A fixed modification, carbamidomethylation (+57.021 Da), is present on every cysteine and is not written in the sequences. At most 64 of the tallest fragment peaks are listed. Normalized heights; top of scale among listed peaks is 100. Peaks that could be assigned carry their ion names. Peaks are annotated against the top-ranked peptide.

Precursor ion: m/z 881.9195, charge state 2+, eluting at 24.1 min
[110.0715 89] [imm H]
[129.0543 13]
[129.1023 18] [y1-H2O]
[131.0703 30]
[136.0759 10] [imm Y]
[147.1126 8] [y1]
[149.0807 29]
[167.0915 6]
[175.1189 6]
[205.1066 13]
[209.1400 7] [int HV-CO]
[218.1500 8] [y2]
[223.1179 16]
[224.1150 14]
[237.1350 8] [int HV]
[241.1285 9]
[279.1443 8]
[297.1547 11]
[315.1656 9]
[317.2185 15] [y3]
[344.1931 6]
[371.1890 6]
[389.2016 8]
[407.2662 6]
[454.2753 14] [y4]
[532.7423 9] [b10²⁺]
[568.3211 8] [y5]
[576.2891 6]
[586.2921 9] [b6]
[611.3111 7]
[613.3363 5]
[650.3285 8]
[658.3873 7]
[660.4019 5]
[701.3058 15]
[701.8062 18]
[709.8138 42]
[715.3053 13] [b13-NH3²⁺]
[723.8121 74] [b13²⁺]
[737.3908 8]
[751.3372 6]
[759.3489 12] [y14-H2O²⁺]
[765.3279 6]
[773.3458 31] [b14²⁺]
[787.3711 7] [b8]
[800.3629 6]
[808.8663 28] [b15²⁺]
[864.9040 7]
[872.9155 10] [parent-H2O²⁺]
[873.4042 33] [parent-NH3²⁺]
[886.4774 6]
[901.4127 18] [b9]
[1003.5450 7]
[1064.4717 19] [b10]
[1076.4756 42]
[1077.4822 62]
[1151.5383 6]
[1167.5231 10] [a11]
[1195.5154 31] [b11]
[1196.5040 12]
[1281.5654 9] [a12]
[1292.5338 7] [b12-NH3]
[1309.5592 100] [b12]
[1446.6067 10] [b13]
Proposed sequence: RAAASESNNYMNHVAK [0.99]
Formula: C72H115N25O25S
Calculated monoisotopic mass: 1761.8217 Da
Error: +1.6 ppm
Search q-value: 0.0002
Protein match: D-glucuronyl C5-epimerase (GLCE, O94923)
Location: 55-70
Observed mass: 1761.824 Da
Residues whose order the peaks leave open: R1-E6, S7-N8

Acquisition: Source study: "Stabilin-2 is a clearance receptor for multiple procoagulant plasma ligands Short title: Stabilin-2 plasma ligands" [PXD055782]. The biological material was derived from Homo sapiens. The sample: material: cultured cells incubated with human plasma; treatment: human plasma and biotin (TurboID proximity labeling); extract: streptavidin pull-down of biotinylated proteins. Peptides were generated by digestion with trypsin. Which instrument and fragmentation? Q Exactive and HCD.